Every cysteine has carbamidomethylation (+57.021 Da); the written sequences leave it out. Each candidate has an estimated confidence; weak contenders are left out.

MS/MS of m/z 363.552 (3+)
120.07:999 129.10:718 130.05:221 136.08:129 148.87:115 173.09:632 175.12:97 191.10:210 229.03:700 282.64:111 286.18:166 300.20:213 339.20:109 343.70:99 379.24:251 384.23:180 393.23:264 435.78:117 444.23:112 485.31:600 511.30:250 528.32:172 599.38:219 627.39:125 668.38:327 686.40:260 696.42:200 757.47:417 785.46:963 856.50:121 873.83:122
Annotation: 120.07 (y1); 173.09 (y2-H2O); 191.10 (y2); 286.18 (y3-H2O); 384.23 (b8-H2O++); 393.23 (b8++); 511.30 (b5-NH3); 528.32 (b5); 627.39 (b6); 696.42 (b7-H2O); 757.47 (a8); 785.46 (b8)
Peptide: KRTAAVSAIAT
Match probability: 99%
PTMs: none
Monoisotopic mass: 1087.6350 Da
Matched intensity: 50%
Backbone bonds with an ion: 5 of 10
Protein: Ketimine reductase mu-crystallin (CRYM, Q14894)
Position in protein: 118-128
Species: Homo sapiens
Measured neutral mass: 1087.634 Da
Residues the ladder does not order: K1-A5, S7-A8

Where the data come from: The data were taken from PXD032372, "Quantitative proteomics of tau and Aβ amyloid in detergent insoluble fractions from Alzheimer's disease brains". Species: Homo sapiens. Experimental condition: material: frontal cortex; clinical group: Alzheimer's disease. The protein sample was treated with Lys-N for digestion. MS/MS on Orbitrap Eclipse, fragmentation by HCD.